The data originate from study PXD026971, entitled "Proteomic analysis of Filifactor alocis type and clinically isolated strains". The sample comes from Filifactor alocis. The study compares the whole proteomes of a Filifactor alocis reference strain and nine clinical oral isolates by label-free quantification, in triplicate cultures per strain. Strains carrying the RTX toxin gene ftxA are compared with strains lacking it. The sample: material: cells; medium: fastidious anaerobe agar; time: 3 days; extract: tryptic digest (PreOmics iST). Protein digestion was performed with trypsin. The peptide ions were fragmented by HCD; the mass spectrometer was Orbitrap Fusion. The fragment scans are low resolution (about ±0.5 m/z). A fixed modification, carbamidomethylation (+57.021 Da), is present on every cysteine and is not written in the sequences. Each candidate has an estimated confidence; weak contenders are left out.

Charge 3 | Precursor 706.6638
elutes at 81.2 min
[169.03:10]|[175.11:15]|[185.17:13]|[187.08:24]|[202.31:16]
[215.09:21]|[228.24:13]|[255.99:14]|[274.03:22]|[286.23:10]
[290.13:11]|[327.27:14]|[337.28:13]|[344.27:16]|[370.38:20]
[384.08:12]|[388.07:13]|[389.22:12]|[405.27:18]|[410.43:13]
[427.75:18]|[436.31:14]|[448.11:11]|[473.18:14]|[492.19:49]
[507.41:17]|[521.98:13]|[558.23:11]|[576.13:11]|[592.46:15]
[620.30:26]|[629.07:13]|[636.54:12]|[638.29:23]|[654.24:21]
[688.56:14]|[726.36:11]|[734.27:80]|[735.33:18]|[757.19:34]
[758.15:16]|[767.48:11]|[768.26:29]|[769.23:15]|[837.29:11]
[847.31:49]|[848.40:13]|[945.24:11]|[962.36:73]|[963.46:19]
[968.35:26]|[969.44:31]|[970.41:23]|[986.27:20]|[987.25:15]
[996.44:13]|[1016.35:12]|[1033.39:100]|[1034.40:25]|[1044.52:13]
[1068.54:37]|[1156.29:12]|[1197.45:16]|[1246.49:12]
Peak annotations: {"y1+ +R": 175.11, "y2+ +V": 274.03, "y3+ +M": 405.27, "y4+ +S": 492.19, "y5+ +Q": 620.30, "y6+ +N": 734.27, "y7+ +L": 847.31, "y8+ +D": 962.36, "y9+ +A": 1033.39, "y11+ +NV": 1246.49, "b5+": 638.29, "b8+ +FSN": 986.27, "y3-NH3+": 388.07, "y9-NH3+": 1016.35, "b8-H2O+": 968.35, "y6+ 13C": 735.33, "y7+ 13C": 848.40, "y8+ 13C": 963.46, "b8+ 13C": 987.25, "y9+ 13C": 1034.40}
Sequence: QTYMNFSNVADLNQSMVR 0.99
Modified residues: none
Calculated monoisotopic mass: 2116.9670 Da
Mass error: +1.2 ppm
Cleavages seen: 12 of 17
Order not fixed by the main ion series: Q1-N5, F6-S7